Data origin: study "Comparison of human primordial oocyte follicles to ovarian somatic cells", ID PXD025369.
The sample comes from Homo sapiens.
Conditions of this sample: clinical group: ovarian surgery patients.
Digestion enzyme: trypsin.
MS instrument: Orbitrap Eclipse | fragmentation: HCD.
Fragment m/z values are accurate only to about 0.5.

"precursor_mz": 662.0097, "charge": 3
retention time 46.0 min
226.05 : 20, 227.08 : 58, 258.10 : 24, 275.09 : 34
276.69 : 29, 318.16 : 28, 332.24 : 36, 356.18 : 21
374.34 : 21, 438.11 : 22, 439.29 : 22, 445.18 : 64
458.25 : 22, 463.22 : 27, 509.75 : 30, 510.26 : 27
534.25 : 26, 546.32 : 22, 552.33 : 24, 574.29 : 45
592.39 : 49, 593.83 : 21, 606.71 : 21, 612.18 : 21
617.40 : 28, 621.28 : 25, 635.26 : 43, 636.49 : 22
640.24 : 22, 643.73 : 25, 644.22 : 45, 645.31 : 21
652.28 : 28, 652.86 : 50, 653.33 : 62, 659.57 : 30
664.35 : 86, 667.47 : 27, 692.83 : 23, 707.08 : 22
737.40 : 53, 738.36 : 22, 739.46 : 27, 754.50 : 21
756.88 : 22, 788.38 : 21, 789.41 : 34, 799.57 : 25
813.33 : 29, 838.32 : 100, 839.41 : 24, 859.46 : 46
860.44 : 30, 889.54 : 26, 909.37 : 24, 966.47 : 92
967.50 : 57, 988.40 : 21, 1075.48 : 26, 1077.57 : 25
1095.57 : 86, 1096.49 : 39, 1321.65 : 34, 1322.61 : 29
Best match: APRLPQPEEGATYEGIQK, 85%; alternatively APRIPQPEEGATYEGIQK, 15%
Modifications: none | Calculated mass: 1983.0062 Da | Mass error: +0.6 ppm | Matched intensity: 40% | Residues whose order the peaks leave open: A1-L4, P5-Q6, P7-E8, G15-I16, Q17-K18
Assignments for the first candidate: {"258.10": "y2-NH3", "275.09": "y2", "332.24": "b6(2+)", "438.11": "b4", "445.18": "y4", "509.75": "b9(2+)", "574.29": "y5", "737.40": "y6", "738.36": "y6 iso1", "838.32": "y7", "839.41": "y7 iso1", "889.54": "b8", "909.37": "y8", "966.47": "y9", "967.50": "y9 iso1", "1075.48": "b10", "1095.57": "y10", "1096.49": "y10 iso1", "1321.65": "y12", "1322.61": "y12 iso1"}